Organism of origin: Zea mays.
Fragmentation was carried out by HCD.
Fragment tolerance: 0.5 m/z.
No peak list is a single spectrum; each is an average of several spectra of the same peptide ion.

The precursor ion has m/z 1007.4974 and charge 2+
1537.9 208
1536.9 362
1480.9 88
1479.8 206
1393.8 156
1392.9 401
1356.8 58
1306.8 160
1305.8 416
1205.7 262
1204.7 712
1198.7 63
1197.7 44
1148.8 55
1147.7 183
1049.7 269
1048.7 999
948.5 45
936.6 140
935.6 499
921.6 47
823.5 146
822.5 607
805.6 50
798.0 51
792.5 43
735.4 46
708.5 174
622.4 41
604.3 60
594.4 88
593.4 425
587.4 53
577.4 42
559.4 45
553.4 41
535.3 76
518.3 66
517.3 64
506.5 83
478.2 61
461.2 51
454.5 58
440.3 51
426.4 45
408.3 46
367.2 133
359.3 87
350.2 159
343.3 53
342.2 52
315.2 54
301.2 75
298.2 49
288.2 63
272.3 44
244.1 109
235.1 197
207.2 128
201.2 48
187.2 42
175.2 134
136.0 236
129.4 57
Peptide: YADQGSSTGVLINDSFALR, probability 99%
PTMs: none; Chemical formula: C87H136N24O31; Calculated monoisotopic mass: 2012.9803 Da; Share of listed intensity explained: 82%; Bonds covered: 17 of 18; Order not fixed by the main ion series: Y1-A2
What each peak is: y1 175.2, a2 207.2, b2 235.1, y2 288.2, y3-NH3 342.2, b3 350.2, y3 359.3, b4-NH3 461.2, b4 478.2, y4 506.5, b5-H2O 517.3, b5-NH3 518.3, b5 535.3, y5 593.4, y5 isotope 594.4, b6-H2O 604.3, b6 622.4, y6 708.5, b8-H2O 792.5, y7-NH3 805.6, y7 822.5, y7 isotope 823.5, y8 935.6, y8 isotope 936.6, b10-H2O 948.5, y9 1048.7, y9 isotope 1049.7, y10 1147.7, y10 isotope 1148.8, y11 1204.7, y11 isotope 1205.7, y12 1305.8, y13 1392.9, y13 isotope 1393.8, y14 1479.8, y14 isotope 1480.9, y15 1536.9, y15 isotope 1537.9